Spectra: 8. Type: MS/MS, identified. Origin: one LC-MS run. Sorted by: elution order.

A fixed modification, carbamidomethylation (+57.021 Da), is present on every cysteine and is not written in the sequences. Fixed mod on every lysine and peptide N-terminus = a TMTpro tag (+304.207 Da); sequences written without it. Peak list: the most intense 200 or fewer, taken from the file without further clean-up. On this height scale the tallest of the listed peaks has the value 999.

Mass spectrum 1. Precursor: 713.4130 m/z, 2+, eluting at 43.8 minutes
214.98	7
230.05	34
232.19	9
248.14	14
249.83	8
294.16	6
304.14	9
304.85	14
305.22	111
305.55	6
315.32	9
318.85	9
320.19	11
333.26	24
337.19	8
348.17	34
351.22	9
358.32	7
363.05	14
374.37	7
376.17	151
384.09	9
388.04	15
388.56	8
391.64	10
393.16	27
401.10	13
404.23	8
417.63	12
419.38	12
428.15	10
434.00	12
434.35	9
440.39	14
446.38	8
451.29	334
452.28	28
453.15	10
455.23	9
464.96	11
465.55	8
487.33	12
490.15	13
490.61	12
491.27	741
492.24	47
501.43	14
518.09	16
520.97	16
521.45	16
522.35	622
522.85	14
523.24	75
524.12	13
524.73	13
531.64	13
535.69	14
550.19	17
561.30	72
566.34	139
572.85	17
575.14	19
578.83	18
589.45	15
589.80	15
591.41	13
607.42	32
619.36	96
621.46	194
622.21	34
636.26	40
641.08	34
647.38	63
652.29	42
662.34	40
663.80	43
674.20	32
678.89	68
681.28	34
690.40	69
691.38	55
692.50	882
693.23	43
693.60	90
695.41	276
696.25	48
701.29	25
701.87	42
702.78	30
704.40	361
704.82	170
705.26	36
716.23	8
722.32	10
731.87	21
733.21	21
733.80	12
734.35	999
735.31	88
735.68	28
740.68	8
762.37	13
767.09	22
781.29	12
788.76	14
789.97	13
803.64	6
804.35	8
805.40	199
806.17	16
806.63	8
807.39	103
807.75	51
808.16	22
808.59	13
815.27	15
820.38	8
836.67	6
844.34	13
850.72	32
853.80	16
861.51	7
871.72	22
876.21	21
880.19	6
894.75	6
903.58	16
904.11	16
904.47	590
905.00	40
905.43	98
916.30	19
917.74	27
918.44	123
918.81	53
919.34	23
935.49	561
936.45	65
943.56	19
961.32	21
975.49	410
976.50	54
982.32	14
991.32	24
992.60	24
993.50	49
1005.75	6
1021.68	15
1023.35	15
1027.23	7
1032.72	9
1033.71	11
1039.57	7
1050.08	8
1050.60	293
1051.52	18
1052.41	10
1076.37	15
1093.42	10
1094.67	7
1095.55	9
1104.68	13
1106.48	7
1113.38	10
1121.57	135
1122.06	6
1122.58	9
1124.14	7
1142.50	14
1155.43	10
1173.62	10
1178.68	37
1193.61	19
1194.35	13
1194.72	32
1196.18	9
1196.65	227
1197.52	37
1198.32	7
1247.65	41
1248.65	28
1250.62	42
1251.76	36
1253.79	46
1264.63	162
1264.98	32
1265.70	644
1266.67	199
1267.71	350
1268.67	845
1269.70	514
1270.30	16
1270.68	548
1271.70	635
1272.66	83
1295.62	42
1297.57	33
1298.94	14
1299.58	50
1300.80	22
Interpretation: ADQDAVAK
ID confidence: 99%
Modified residues: only the fixed ones; Precursor mass error: -0.4 ppm; Share of listed intensity explained: 45%; Backbone bonds with an ion: 7 of 7; Source protein: Glucose-6-phosphate isomerase (pgi, A0A291Q622); Neutral mass: 1424.811 Da
Ion assignments: y1 at 451.29, y2 at 522.35, y3 at 621.46, y4 at 692.50, y5 at 807.39, y6 at 935.49, y7 at 1050.60, b1 at 376.17, b2 at 491.27, b3 at 619.36, b4 at 734.35, b5 at 805.40, b6 at 904.47, b7 at 975.49, y6-NH3 at 918.44, a1 at 348.17, prec-H2O++ at 704.40, y1 isotope at 452.28, b2 isotope at 492.24, b4 isotope at 735.31, y6 isotope at 936.45, b7 isotope at 976.50, y7 isotope at 1051.52

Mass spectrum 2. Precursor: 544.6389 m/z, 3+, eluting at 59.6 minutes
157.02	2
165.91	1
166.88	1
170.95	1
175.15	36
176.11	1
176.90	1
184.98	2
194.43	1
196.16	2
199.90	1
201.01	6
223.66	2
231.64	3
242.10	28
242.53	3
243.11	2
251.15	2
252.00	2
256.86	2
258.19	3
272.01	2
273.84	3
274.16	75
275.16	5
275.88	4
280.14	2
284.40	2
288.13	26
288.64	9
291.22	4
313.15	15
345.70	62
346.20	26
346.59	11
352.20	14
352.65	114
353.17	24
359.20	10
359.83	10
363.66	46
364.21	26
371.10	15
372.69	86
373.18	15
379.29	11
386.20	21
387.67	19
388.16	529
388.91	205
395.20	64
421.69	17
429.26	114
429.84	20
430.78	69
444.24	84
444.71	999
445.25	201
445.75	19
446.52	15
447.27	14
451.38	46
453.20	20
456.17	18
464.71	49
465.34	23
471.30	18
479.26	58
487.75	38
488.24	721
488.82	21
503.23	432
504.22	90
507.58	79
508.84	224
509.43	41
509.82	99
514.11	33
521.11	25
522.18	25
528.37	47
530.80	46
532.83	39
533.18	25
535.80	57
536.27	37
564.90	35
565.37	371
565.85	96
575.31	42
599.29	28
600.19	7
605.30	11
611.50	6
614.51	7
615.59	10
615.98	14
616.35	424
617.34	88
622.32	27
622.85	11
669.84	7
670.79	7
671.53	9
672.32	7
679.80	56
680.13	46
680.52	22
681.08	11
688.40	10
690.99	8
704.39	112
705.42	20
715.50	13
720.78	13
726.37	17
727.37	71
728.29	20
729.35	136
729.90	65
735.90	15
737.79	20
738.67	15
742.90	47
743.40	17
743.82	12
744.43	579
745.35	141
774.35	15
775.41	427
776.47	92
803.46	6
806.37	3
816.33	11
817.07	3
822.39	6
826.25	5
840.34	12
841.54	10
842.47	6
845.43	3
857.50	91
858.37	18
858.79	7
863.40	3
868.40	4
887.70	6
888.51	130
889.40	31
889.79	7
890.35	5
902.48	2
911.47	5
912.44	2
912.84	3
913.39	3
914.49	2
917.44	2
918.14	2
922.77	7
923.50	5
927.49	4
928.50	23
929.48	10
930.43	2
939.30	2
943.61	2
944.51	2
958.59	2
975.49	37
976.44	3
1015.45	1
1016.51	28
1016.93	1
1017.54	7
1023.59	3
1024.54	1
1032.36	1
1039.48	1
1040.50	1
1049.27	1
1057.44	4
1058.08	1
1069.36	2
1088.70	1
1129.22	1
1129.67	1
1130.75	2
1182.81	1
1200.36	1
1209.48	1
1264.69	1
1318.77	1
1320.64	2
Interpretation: AAGAEAIQINDVR
ID confidence: 99%
Modified residues: only the fixed ones; Precursor mass error: -0.9 ppm; Share of listed intensity explained: 58%; Backbone bonds with an ion: 10 of 12; Source protein: Division initiation protein (KY5_1114c, A0A291Q3E7); Neutral mass: 1630.895 Da
Ion assignments: y1 at 175.15, y2 at 274.16, y4 at 503.23, y5 at 616.35, y6 at 744.43, y6++ at 372.69, y7 at 857.50, y8 at 928.50, y8++ at 464.71, y10++ at 564.90, b4 at 575.31, b5 at 704.39, b5++ at 352.65, b6 at 775.41, b6++ at 388.16, b7 at 888.51, b7++ at 444.71, b8 at 1016.51, b8++ at 508.84, b10++ at 622.32, b11++ at 679.80, b12++ at 729.35, y5-NH3 at 599.29, y6-NH3 at 727.37, y7++ or b2-H2O at 429.26, y5-NH3 isotope at 600.19, y5 isotope at 617.34, b5 isotope at 705.42, y6-NH3 isotope at 728.29, y6 isotope at 745.35, b6 isotope at 776.47, y7 isotope at 858.37, b7 isotope at 889.40, y8 isotope at 929.48

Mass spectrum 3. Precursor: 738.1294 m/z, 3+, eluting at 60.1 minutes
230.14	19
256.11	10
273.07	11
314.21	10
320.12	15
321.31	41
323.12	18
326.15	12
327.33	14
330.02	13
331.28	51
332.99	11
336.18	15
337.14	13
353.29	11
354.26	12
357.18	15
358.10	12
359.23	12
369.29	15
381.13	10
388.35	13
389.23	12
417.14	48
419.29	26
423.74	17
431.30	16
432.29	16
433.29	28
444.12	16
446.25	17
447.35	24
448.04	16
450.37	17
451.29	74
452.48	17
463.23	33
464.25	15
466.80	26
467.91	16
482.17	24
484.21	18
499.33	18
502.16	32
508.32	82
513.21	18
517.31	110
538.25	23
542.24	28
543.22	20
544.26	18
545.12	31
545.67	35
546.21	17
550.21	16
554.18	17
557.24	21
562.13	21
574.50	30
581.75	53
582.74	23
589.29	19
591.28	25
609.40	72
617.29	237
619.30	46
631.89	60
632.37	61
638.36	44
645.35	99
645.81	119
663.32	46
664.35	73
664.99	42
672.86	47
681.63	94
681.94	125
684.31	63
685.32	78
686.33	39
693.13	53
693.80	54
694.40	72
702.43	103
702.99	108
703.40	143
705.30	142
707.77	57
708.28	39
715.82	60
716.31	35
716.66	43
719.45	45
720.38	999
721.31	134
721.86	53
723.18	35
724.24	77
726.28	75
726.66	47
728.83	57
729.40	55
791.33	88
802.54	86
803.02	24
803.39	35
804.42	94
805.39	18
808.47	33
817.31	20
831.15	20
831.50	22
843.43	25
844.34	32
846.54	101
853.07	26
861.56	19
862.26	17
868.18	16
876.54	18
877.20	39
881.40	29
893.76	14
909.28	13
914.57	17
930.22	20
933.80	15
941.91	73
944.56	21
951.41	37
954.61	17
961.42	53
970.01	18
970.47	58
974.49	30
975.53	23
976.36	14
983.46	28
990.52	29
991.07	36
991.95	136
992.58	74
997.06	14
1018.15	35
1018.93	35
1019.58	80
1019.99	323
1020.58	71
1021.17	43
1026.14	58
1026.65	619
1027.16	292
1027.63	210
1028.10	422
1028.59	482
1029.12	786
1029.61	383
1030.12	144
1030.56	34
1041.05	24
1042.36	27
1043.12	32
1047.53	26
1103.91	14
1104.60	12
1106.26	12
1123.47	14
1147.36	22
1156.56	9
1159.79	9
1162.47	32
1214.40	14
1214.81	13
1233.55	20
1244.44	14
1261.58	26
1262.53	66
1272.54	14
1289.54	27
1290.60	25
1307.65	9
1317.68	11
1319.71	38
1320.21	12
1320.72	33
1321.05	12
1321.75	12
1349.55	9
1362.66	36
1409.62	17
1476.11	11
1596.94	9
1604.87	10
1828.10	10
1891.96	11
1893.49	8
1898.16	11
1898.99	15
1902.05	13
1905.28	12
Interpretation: RKPPFGIAQTGK
ID confidence: 98%
Modified residues: only the fixed ones; Precursor mass error: -0.4 ppm; Share of listed intensity explained: 16%; Backbone bonds with an ion: 5 of 11; Source protein: Glycine--tRNA ligase (glyQS, A0A291Q815); Neutral mass: 2211.366 Da
Ion assignments: y1 at 451.29, y2 at 508.32, y3 at 609.40, y5 at 808.47, y10 at 1319.71, b7++ at 703.40, b9++ at 802.54, b10++ at 853.07, y4-H2O at 719.45, y4-NH3 at 720.38, y5-NH3 at 791.33, y1 isotope at 452.48, y4-NH3 isotope at 721.31

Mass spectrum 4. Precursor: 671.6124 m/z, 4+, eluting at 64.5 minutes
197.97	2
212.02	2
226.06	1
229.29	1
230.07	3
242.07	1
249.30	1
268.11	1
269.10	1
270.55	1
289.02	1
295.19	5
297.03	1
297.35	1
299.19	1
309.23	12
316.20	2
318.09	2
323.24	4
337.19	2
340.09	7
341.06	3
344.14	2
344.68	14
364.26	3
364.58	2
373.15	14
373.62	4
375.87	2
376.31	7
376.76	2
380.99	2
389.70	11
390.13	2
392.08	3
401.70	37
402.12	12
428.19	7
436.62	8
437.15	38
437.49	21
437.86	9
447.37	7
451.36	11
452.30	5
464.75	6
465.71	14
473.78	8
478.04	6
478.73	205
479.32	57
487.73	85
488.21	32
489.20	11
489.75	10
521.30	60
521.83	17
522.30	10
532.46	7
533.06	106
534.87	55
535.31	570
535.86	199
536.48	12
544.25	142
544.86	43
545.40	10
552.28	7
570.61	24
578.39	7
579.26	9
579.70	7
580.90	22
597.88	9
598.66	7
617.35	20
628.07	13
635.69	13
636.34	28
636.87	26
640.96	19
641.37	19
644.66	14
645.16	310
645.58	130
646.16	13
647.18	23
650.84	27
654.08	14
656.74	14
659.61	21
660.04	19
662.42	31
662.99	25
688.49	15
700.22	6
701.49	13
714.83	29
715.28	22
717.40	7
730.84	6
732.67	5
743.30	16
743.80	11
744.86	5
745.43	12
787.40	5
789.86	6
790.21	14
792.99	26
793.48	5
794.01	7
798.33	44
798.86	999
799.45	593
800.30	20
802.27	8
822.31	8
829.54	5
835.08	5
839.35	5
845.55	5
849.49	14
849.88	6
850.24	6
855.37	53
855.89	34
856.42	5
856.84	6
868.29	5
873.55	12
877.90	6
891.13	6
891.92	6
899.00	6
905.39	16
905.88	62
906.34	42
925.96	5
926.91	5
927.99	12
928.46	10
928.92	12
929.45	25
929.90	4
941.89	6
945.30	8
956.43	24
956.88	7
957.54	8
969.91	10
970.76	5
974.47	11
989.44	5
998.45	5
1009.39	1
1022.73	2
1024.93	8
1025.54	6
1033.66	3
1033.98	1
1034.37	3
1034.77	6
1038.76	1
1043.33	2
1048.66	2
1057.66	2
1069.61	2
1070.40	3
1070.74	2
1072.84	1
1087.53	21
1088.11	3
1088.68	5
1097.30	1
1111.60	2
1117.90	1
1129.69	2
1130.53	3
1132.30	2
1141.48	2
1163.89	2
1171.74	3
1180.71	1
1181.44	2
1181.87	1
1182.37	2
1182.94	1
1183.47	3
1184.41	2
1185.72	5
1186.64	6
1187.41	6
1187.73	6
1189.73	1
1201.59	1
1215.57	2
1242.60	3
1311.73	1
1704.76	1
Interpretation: ALQAGGATLPAGSFDEDGKNR
ID confidence: 99%
Modified residues: only the fixed ones; Precursor mass error: -0.6 ppm; Share of listed intensity explained: 33%; Backbone bonds with an ion: 6 of 20; Source protein: RND multidrug efflux transporter, Acriflavin resistance protein (KY5_2148c, A0A291Q6M6); Neutral mass: 2682.420 Da
Ion assignments: y10++ at 714.83, y12++ at 798.86, y12+++ at 533.06, y13++ at 855.89, y14++ at 905.88, y16+++ at 647.18, b3 at 617.35, b8++ at 487.73, b9 at 1087.53, b9++ at 544.25, b8-H2O at 956.43, b8-H2O++ at 478.73

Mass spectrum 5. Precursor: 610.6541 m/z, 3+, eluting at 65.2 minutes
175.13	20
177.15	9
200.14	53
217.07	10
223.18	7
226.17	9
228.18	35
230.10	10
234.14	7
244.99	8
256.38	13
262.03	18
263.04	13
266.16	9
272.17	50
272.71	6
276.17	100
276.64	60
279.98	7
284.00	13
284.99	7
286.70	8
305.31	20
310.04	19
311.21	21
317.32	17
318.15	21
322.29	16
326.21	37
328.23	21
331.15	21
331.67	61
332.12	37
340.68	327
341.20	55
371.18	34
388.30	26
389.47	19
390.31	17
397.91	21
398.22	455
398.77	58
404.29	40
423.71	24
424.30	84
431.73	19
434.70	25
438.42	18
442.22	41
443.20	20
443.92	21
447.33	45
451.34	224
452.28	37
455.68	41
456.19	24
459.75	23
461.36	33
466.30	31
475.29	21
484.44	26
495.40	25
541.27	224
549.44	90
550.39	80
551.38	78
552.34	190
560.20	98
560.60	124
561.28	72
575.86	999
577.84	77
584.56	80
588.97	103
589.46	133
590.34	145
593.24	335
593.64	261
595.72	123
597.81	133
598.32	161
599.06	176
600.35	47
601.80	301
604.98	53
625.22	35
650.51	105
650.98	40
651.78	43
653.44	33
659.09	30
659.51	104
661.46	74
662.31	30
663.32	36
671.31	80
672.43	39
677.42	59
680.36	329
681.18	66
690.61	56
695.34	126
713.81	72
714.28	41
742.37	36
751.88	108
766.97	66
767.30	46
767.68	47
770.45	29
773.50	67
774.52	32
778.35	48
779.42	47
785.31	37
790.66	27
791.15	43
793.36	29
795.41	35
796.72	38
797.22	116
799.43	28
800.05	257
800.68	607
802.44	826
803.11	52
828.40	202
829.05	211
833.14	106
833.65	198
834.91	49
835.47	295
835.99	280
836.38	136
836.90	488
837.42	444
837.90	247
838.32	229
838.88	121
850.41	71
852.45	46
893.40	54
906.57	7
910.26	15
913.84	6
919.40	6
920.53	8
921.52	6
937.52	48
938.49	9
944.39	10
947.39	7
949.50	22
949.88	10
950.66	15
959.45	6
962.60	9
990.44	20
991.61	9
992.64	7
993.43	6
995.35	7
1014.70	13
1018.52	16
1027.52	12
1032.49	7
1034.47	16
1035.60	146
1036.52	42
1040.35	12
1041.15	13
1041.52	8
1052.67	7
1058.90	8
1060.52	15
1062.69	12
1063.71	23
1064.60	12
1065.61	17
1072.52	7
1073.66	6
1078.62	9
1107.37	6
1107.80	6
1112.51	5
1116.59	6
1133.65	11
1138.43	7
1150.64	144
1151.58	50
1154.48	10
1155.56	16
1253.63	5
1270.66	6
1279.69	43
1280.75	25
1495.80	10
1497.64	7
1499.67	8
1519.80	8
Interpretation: VGVVNFDDEYGRR
ID confidence: 99%
Modified residues: only the fixed ones; Precursor mass error: +0.7 ppm; Share of listed intensity explained: 24%; Backbone bonds with an ion: 12 of 12; Source protein: UDP-N-acetylmuramoyl-L-alanyl-D-glutamate--2,6-diaminopimelate ligase (murE, A0A291Q6H7); Neutral mass: 1828.940 Da
Ion assignments: y2 at 331.15, y3 at 388.30, y4++ at 276.17, y5 at 680.36, y5++ at 340.68, y6 at 795.41, y6++ at 398.22, y7++ at 455.68, y10+++ at 424.30, b1 at 404.29, b2 at 461.36, b3 at 560.60, b4 at 659.51, b5 at 773.50, b7 at 1035.60, b8 at 1150.64, b8++ at 575.86, b9 at 1279.69, b12++ at 828.40, y5 isotope at 681.18, b5 isotope at 774.52, b7 isotope at 1036.52, b8 isotope at 1151.58, b9 isotope at 1280.75

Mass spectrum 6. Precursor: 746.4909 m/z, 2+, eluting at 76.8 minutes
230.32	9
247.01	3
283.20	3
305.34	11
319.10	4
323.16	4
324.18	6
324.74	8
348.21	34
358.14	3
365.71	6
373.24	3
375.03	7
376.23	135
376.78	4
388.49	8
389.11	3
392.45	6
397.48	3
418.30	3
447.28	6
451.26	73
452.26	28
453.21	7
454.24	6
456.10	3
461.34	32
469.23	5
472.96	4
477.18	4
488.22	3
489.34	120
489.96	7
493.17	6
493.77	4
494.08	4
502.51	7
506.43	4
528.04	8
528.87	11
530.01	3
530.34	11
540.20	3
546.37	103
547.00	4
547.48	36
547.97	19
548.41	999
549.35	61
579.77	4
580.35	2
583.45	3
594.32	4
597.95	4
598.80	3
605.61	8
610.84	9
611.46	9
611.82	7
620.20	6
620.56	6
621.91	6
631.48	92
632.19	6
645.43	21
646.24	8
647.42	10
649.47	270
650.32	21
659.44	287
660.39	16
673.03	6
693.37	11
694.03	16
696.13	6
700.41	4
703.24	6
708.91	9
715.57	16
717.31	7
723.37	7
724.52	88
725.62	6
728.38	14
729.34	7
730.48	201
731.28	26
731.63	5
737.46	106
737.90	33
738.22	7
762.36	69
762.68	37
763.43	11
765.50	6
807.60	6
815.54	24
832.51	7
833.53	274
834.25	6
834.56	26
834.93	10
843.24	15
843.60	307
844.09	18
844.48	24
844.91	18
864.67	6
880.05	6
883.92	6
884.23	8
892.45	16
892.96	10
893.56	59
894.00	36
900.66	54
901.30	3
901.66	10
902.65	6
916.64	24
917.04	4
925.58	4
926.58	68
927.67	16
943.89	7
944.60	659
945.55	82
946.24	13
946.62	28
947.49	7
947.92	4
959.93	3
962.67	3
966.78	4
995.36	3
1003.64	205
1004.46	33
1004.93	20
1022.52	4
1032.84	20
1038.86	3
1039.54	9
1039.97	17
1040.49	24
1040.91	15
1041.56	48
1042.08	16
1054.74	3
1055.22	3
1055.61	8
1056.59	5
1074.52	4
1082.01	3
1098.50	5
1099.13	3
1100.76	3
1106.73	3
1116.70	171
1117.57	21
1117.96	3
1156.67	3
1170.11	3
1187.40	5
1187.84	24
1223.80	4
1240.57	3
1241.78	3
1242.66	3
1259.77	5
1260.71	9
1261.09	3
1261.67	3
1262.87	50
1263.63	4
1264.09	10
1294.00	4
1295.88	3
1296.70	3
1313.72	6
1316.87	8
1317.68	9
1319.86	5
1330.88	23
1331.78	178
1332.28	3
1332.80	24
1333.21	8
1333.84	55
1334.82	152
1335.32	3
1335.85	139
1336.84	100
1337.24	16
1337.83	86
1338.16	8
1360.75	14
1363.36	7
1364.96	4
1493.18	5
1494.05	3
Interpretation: ALGIALTPK
ID confidence: 99%
Modified residues: only the fixed ones; Precursor mass error: -0.6 ppm; Share of listed intensity explained: 67%; Backbone bonds with an ion: 8 of 8; Source protein: Small ribosomal subunit protein uS4 (rpsD, A0A291Q476); Neutral mass: 1490.967 Da
Ion assignments: y1 at 451.26, y2 at 548.41, y3 at 649.47, y4 at 762.36, y5 at 833.53, y7 at 1003.64, y8 at 1116.70, b1 at 376.23, b2 at 489.34, b3 at 546.37, b4 at 659.44, b5 at 730.48, b6 at 843.60, b7 at 944.60, b8 at 1041.56, b7-H2O at 926.58, a1 at 348.21, a2 at 461.34, a7 at 916.64, a4 or y3-H2O at 631.48, prec-H2O++ at 737.46, y1 isotope at 452.26, y2 isotope at 549.35, y3 isotope at 650.32, b4 isotope at 660.39, b5 isotope at 731.28, b7-H2O isotope at 927.67, b7 isotope at 945.55, y7 isotope at 1004.46, y8 isotope at 1117.57

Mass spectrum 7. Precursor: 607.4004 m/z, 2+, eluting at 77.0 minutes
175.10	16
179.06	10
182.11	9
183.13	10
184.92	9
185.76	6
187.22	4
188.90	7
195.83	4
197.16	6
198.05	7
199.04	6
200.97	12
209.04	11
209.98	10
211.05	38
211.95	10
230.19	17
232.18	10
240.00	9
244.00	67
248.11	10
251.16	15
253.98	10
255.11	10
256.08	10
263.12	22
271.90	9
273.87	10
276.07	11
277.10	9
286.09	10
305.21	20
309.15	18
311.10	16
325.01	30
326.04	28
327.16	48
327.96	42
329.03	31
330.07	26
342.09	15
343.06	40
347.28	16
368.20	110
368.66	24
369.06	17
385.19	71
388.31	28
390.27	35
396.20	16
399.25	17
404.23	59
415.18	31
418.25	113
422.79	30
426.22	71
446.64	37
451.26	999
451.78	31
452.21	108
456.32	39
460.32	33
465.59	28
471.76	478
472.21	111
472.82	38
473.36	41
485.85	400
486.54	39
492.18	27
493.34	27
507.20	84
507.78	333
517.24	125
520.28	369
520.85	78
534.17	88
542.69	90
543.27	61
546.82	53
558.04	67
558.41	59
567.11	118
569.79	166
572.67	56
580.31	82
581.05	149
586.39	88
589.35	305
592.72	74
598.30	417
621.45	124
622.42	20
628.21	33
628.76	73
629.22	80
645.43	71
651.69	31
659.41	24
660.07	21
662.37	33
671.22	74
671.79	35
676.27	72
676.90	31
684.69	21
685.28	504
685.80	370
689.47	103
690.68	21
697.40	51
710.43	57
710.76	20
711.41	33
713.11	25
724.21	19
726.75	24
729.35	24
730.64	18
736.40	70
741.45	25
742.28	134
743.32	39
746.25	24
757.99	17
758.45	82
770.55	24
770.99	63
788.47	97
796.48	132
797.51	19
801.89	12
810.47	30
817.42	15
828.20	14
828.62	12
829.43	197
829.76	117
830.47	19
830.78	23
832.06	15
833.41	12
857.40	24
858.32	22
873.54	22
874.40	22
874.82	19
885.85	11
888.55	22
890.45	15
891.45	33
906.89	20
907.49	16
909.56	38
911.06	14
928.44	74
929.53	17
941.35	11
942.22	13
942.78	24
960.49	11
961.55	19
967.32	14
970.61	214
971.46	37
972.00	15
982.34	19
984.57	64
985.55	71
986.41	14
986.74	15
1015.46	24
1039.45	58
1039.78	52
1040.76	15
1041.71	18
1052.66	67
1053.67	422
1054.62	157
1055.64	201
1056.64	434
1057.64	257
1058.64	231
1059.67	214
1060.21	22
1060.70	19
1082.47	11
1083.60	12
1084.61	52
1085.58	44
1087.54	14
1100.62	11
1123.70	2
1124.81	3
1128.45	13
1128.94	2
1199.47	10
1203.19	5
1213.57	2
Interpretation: LVQLAPLR
ID confidence: 90%
Modified residues: only the fixed ones; Precursor mass error: -1.3 ppm; Share of listed intensity explained: 12%; Backbone bonds with an ion: 6 of 7; Source protein: Putative regulator (KY5_2632, A0A291Q797); Neutral mass: 1212.786 Da
Ion assignments: y3 at 385.19, y4 at 456.32, y6 at 697.40, y7 at 796.48, b1 at 418.25, b2 at 517.24, b3 at 645.43, b4 at 758.45, b5 at 829.43, b7 at 1039.78, y3-NH3 at 368.20, b4-NH3 at 741.45, b6-NH3 at 909.56, a1 at 390.27, prec-H2O++ at 598.30, y7 isotope at 797.51, b7 isotope at 1040.76

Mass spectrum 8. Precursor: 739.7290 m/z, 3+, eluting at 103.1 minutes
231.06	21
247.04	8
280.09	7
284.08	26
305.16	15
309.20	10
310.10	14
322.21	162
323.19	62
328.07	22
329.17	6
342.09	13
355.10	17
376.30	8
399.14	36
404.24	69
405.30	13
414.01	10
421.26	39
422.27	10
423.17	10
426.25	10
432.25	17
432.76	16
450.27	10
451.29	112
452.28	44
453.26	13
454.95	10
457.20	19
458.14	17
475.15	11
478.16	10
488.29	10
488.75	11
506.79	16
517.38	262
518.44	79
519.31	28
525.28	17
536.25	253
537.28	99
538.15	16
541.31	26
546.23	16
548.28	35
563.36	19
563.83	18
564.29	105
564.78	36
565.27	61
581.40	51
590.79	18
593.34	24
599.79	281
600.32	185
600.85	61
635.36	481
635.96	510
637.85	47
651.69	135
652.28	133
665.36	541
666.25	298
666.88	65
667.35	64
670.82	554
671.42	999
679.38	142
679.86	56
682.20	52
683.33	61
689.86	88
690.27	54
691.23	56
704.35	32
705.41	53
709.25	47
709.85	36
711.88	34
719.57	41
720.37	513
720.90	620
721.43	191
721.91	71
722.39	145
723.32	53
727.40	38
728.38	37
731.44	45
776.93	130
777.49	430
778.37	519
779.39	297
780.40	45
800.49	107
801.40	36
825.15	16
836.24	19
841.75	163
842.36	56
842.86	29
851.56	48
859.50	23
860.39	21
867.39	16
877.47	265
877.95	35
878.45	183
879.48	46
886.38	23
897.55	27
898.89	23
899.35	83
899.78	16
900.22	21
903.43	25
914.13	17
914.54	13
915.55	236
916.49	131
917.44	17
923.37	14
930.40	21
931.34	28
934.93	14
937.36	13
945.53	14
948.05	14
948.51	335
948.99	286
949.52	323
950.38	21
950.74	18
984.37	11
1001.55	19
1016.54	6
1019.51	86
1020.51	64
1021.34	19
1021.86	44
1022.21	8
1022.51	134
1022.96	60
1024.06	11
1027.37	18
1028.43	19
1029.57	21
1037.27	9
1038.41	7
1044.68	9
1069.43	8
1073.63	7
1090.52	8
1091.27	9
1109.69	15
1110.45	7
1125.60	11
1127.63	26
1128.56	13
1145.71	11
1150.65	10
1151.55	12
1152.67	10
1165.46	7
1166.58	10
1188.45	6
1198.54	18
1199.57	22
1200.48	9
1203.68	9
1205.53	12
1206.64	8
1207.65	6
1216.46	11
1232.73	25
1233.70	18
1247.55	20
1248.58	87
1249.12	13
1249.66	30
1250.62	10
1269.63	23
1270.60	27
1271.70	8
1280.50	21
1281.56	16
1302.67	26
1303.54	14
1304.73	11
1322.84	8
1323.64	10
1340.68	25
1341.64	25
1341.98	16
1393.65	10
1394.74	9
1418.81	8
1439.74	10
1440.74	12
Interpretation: VLPGEDPDAAAVLEDVFR
ID confidence: 99%
Modified residues: only the fixed ones; Precursor mass error: +0.1 ppm; Share of listed intensity explained: 54%; Backbone bonds with an ion: 14 of 17; Neutral mass: 2216.165 Da
Ion assignments: y2 at 322.21, y3 at 421.26, y4 at 536.25, y5 at 665.36, y6 at 778.37, y7 at 877.47, y8 at 948.51, y9 at 1019.51, y12 at 1302.67, y12++ at 651.69, b2 at 517.38, b4 at 671.42, b5 at 800.49, b6 at 915.55, b8 at 1127.63, b8++ at 564.29, b9++ at 599.79, b10 at 1269.63, b10++ at 635.36, b11 at 1340.68, b11++ at 670.82, b12++ at 720.37, b13++ at 776.93, b14++ at 841.75, b16++ at 948.99, b17++ at 1022.51, y7-H2O at 859.50, b6-H2O at 897.55, y3 isotope at 422.27, b2 isotope at 518.44, y4 isotope at 537.28, y5 isotope at 666.25, y6 isotope at 779.39, b5 isotope at 801.40, b6 isotope at 916.49, y9 isotope at 1020.51, b8 isotope at 1128.56, y12 isotope at 1303.54, b11 isotope at 1341.64

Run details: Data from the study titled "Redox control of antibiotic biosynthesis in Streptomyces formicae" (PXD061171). Material from Streptomyces formicae was analysed. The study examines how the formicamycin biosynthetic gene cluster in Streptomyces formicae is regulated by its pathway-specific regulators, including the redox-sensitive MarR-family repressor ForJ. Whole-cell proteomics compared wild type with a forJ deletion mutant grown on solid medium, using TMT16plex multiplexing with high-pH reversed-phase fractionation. Sample conditions: material: whole-cell biomass; medium: SFM agar; time: 5 days growth. Protease for the digest: trypsin. Mass spectrometer Orbitrap Eclipse, fragmentation CID. The fragment scans are low resolution (about ±0.5 m/z).